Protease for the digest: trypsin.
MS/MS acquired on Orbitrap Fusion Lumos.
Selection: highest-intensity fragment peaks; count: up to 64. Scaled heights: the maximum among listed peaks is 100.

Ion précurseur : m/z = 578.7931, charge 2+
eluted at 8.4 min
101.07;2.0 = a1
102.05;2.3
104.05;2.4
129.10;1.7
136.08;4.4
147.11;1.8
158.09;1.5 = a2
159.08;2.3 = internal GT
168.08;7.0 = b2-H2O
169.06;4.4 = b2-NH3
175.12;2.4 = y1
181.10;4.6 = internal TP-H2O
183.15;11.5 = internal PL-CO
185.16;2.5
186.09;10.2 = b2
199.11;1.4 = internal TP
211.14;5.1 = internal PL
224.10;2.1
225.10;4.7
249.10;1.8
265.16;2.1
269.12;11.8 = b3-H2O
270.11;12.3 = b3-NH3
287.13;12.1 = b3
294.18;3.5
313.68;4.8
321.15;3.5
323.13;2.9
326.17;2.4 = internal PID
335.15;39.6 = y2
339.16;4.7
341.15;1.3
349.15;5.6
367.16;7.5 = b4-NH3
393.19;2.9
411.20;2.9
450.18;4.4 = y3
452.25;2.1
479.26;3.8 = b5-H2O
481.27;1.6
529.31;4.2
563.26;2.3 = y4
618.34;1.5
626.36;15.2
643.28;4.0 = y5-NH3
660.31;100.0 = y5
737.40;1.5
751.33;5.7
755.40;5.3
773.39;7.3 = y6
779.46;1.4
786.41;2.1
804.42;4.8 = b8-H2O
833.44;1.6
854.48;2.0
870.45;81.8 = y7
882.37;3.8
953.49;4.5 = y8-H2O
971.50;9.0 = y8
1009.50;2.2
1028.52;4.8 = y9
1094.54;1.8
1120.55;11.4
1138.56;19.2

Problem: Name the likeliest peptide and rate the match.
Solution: QGTPLPIDC(+57.02)R - almost certain, 99%
Probable second peptide in the scan: SHSVPENMVEPPLSGR (3+, m/z 579.29): 225.10 b2, 411.20 b4, 529.31 y5, 626.36 y6, 751.33 b7, 755.40 y7, 854.48 y8, 882.37 b8